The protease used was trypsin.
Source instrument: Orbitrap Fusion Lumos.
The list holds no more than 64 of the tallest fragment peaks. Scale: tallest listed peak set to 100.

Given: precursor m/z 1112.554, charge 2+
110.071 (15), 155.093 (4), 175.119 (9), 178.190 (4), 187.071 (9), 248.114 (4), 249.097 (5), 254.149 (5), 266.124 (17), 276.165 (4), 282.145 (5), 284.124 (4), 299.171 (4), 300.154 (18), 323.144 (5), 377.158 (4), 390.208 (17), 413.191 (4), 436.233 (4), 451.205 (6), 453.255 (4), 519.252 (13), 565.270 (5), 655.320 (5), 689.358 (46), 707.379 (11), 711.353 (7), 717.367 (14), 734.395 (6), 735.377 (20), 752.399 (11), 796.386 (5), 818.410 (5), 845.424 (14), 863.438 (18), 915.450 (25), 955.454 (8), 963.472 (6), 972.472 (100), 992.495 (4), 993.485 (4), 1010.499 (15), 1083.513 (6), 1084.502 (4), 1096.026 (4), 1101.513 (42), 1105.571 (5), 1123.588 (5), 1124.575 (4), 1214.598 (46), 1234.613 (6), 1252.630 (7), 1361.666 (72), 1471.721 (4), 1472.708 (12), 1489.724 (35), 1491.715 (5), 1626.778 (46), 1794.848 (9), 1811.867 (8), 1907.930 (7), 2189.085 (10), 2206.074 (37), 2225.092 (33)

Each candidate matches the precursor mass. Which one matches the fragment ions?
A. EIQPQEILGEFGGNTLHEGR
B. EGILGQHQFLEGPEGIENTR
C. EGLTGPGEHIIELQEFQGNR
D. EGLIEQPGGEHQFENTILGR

B, i.e. EGILGQHQFLEGPEGIENTR. Tally of matched b and y ions: 1 for A, 20 for B, 3 for C and 5 for D.

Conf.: 0.99
Peak annotations:
110.07  Imm-H
175.12  y1+
187.07  b2+
266.12  internal QH
276.17  y2+
282.15  b3-H2O+
284.12  internal EGP
299.17  internal LGQ
300.15  b3+
323.14  internal GQH
390.21  y3+
413.19  internal HQF
451.21  internal GQHQ
519.25  y4+
689.36  y6+
707.38  a7+
717.37  b7-H2O+
735.38  b7+
845.42  b8-H2O+
863.44  b8+
915.45  y8+
955.45  y9-NH3+
972.47  y9+
992.50  b9-H2O+
993.49  b9-NH3+
1010.50  b9+
1083.51  y10-H2O+
1101.51  y10+
1105.57  b10-H2O+
1123.59  b10+
1214.60  y11+
1234.61  b11-H2O+
1252.63  b11+
1361.67  y12+
1471.72  y13-H2O+
1472.71  y13-NH3+
1489.72  y13+
1626.78  y14+
1794.85  y16-NH3+
1811.87  y16+
1907.93  y17-NH3+